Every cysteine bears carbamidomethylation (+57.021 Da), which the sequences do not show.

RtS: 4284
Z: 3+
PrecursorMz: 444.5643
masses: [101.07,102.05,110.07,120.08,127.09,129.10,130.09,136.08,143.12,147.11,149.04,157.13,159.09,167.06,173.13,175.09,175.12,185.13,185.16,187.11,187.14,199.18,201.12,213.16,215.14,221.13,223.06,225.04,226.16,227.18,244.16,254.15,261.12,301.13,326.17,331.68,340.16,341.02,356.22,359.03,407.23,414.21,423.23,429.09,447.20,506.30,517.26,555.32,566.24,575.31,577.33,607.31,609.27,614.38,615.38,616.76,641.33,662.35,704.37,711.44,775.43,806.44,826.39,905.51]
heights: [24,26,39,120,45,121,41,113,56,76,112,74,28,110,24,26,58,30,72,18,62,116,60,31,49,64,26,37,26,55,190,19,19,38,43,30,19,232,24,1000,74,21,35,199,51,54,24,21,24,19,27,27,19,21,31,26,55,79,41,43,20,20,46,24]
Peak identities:
* 147.11 = y1 +K
* 244.16 = y2 +P
* 407.23 = y3 +Y
* 506.30 = y4 +V
* 301.13 = b2 +YH
* 414.21 = b3 +I
* 340.16 = b6²⁺ +GQ[Ammonia-loss]P
* 826.39 = b7 +F
* 129.10 = y1-H2O
* 130.09 = y1-NH3
* 226.16 = y2-H2O
* 110.07 = immonium H
* 120.08 = immonium F
* 136.08 = immonium Y
Shortlist:
1. YHIGQ[Ammonia-loss]PFVYPK	0.70

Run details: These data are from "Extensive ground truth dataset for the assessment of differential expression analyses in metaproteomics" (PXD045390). Digestion enzyme: trypsin. The peptide ions were fragmented by HCD; the mass spectrometer was Orbitrap Exploris 480.